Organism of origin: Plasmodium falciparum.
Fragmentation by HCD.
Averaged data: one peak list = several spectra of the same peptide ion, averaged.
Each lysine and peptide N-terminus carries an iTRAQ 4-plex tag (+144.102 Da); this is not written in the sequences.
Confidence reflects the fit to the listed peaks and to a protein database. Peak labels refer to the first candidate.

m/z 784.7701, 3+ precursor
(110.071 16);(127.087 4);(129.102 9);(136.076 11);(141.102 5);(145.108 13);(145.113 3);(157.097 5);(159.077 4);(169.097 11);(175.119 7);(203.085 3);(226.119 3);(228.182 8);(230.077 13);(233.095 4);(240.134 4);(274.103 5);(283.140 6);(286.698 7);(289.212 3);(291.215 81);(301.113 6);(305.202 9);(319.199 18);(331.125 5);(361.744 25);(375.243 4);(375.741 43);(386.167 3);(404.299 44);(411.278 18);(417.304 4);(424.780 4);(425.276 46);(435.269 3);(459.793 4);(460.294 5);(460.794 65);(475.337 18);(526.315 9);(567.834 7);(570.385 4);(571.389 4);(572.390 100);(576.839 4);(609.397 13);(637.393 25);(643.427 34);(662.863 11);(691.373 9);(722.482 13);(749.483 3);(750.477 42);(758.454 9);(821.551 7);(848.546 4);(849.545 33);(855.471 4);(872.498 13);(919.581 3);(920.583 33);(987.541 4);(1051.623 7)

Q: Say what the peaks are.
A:
291.215: y1
404.299: y2
475.337: y3
572.390: y4
286.698: y4 2+
643.427: y5
758.454: y6
872.498: y7
417.304: b1
637.393: b3
319.199: b3 2+
750.477: b4
375.741: b4 2+
849.545: b5
425.276: b5 2+
920.583: b6
460.794: b6 2+
1051.623: b7
526.315: b7 2+
576.839: b8 2+
662.863: b10 2+
691.373: b11 2+
567.834: b8-H2O 2+
609.397: a3
722.482: a4
821.551: a5
129.102: internal GV-CO
141.102: internal AP-CO
157.097: internal GV
159.077: internal TG
169.097: internal AP
203.085: internal AM
230.077: internal ND
233.095: internal MT
240.134: internal APA
274.103: internal TGD
301.113: internal NDA
331.125: internal TGDG
386.167: internal DGVN
136.076: immonium Y
145.108: tag ion

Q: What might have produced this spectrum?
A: KGYLVAMTGDGVNDAPALK 0.99